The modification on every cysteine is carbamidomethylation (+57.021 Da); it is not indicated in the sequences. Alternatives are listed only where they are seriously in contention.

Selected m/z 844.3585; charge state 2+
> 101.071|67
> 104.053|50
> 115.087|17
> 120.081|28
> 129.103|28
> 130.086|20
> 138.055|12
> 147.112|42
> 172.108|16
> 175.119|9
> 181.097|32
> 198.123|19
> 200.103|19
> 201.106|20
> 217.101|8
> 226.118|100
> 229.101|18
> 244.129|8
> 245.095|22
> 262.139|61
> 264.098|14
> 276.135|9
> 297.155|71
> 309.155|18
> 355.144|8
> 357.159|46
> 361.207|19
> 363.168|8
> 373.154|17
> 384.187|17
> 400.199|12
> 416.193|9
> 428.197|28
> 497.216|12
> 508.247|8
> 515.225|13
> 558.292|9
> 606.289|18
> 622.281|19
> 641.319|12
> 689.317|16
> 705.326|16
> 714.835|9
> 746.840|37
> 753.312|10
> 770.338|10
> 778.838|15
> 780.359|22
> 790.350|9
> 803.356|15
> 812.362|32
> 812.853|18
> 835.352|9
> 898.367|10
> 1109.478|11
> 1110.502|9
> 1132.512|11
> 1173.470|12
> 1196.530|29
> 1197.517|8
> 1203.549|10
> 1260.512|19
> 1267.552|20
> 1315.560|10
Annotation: 147.112 y1 +K | 262.139 y2 +D | 361.207 y3 +V | 508.247 y4 +M[+15.9949] | 622.281 y6 +GG | 898.367 y8 +EM[+15.9949] | 1173.470 y10 +FQ | 1260.512 y11 +S | 778.838 y14++ +PQA | 229.101 b2 +MP | 357.159 b3 +Q | 428.197 b4 +A | 515.225 b5 +S | 790.350 b7 +FQ | 129.103 y1-H2O | 130.086 y1-NH3 | 244.129 y2-H2O | 705.326 y7-CH4SO | 1196.530 y11-CH4SO | 1267.552 y12-CH4SO | 746.840 y14-CH4SO++ | 770.338 y14-NH3++ | 497.216 b5-H2O | 201.106 a2 | 400.199 a4 | 812.362 precursor-CH4SO++ | 835.352 precursor-H2O++ | 297.155 PQA internal | 363.168 SFQ internal | 384.187 PQAS internal | 101.071 immonium Q | 104.053 immonium M | 120.081 immonium F
Candidate sequences:
* MPQASFQEM[+15.9949]GGM[+15.9949]VDK: confident
Mods: oxidation on M9 and oxidation on M12; Molecular formula: C69H110N18O25S3; Monoisotopic mass: 1686.7052 Da; Precursor mass error: -1.6 ppm; Intensity explained: 61%; Bond coverage: 11 of 14; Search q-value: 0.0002; Protein match: Albumin 1 (alb1, P21848); Residues: 241-255; Measured neutral mass: 1686.702 Da

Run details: Sample: Salmo salar. Sample details: material: blood serum. Protease for the digest: trypsin. Mass spectrometer Q Exactive, fragmentation HCD.